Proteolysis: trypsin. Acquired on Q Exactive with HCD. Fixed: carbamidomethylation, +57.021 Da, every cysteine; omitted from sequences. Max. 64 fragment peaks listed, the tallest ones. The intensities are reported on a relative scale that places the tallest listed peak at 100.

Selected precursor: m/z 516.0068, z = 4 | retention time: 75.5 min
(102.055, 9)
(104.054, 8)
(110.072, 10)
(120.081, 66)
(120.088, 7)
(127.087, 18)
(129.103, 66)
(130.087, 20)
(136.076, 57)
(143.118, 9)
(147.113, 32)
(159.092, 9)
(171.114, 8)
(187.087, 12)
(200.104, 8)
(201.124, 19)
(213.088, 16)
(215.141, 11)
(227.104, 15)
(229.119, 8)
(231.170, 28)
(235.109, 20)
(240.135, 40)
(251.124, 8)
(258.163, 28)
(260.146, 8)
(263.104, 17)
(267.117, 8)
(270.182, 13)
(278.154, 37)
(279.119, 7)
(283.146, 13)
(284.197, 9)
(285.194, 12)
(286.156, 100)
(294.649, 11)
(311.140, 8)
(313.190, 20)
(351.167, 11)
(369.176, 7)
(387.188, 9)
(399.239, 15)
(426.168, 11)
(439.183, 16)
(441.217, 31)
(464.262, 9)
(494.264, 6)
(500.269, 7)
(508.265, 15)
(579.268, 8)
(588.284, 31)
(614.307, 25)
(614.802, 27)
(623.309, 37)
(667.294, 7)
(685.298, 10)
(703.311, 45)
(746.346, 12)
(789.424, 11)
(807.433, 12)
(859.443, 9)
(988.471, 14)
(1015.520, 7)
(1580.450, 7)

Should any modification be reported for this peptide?
No modification to report.

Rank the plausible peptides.
EKELGIHPEPDIDFYMK (confidence 99%)

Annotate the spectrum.
147.113 (y1 +K), 278.154 (y2 +M), 441.217 (y3 +Y), 588.284 (y4 +F), 294.649 (y4²⁺), 703.311 (y5 +D), 579.268 (y9²⁺), 387.188 (b3 +EKE), 500.269 (b4 +L), 807.433 (b7 +GIH), 623.309 (b11²⁺), 129.103 (y1-H2O), 130.087 (y1-NH3), 260.146 (y2-H2O), 685.298 (y5-H2O), 240.135 (b2-H2O), 369.176 (b3-H2O), 789.424 (b7-H2O), 1015.520 (b9-H2O), 508.265 (b9-H2O²⁺), 614.307 (b11-H2O²⁺), 614.802 (b11-NH3²⁺), 102.055 (a1), 143.118 (internal LG-CO), 171.114 (internal LG), 201.124 (internal DI-CO), 213.088 (internal PD), 227.104 (internal PE), 229.119 (internal DI), 235.109 (internal DF-CO), 263.104 (internal DF), 283.146 (internal FY-CO), 284.197 (internal LGI), 311.140 (internal FY), 426.168 (internal DFY), 439.183 (internal PEPD), 667.294 (internal PEPDID), 104.054 (M immonium), 110.072 (H immonium), 120.081 (F immonium), 136.076 (Y immonium)

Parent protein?
ABC transporter domain-containing protein (AXG93_4413s1090, A0A176W398), residues 309 to 325; the same sequence is also encoded elsewhere (other genes: 1).

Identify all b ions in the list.
b3, b4, b7 and b11.